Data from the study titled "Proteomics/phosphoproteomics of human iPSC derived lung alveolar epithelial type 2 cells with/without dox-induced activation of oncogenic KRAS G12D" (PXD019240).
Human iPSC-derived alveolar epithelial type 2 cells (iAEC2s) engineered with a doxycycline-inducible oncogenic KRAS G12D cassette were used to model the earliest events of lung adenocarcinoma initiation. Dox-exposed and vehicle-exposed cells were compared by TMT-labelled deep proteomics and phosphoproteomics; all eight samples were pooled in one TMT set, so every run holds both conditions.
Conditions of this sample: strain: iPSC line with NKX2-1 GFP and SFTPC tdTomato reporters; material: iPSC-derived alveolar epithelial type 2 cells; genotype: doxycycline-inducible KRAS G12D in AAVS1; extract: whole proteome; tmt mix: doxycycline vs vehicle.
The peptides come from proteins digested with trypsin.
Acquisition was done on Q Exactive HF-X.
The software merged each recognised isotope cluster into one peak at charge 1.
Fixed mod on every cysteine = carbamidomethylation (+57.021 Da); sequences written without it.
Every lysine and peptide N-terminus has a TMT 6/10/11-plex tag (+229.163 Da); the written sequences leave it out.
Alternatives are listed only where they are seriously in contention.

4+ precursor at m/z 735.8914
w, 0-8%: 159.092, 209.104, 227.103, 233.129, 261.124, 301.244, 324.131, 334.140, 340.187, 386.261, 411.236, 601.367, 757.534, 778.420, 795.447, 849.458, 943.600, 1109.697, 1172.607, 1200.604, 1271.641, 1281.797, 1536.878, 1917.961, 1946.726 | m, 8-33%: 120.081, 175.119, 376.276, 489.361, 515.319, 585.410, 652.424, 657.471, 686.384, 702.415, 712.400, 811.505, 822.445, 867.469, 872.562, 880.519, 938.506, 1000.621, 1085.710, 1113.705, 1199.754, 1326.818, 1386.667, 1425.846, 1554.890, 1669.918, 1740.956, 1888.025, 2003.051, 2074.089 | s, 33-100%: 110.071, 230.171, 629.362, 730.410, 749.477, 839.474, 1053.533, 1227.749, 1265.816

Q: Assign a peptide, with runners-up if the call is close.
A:
#1 VWNTHADFADECPKPELLAIR (confident, 99%)

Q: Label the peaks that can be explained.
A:
* 110.071 = H immonium
* 120.081 = F immonium
* 159.092 = W immonium
* 175.119 = y1
* 209.104 = internal HA
* 227.103 = internal PE
* 230.171 = intact tag
* 301.244 = a1
* 324.131 = internal HAD
* 334.140 = internal ADF
* 340.187 = internal PEL
* 515.319 = b2
* 585.410 = y5
* 601.367 = a3
* 629.362 = b3
* 702.415 = a4
* 712.400 = b4-H2O
* 730.410 = b4
* 811.505 = y7
* 839.474 = a5
* 849.458 = b5-H2O
* 867.469 = b5
* 938.506 = b6
* 1053.533 = b7
* 1172.607 = a8
* 1200.604 = b8
* 1265.816 = y9
* 1271.641 = b9
* 1386.667 = b10
* 1425.846 = y10
* 1536.878 = y11-H2O
* 1554.890 = y11
* 1669.918 = y12
* 1740.956 = y13
* 1888.025 = y14
* 2003.051 = y15
* 2074.089 = y16

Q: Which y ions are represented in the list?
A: y1, y5, y7, y9, y10, y11, y12, y13, y14, y15 and y16.